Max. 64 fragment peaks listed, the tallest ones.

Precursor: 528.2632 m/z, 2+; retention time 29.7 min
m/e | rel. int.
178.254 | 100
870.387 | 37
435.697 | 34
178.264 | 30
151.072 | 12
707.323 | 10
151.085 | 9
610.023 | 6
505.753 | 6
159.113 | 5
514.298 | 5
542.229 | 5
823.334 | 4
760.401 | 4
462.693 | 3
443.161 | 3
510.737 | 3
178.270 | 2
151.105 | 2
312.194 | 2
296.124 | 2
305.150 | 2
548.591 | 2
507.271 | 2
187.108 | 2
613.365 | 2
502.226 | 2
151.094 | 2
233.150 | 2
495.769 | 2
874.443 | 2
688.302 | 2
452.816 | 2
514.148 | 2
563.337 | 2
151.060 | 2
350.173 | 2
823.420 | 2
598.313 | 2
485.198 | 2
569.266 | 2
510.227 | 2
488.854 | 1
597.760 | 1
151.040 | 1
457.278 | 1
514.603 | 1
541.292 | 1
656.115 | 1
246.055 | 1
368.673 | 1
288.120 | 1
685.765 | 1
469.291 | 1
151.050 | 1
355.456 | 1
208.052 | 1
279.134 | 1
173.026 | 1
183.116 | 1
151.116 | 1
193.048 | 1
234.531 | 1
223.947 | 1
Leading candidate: KATNVVM[+15.9949]NY (confidence 90%)
Modifications: oxidation on M7
Formula: C45H74N12O15S
Theoretical neutral mass: 1054.5117 Da
Matched intensity: 7%
Bond coverage: 4 of 8
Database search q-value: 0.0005
Protein match: Clathrin interactor 1 (CLINT1, Q14677)
Protein positions: 13-21
Protein's organism: Homo sapiens
Residues the ladder does not order: K1-V5
Ion assignments:
b_2-NH3 183.116
y_2 296.124
y_3 443.161
b_5 514.298
y_4 542.229
b_6 613.365
b_7 760.401
b_8 874.443

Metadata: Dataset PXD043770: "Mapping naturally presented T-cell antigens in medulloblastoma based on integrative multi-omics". The sample analysed here came from Homo sapiens. Conditions of this sample: material: brain tumor tissue; clinical group: medulloblastoma; extract: HLA class I immunoprecipitation (W6/32). Protease digestion: not performed. The peptide ions were fragmented by CID; the mass spectrometer was Orbitrap Fusion Lumos.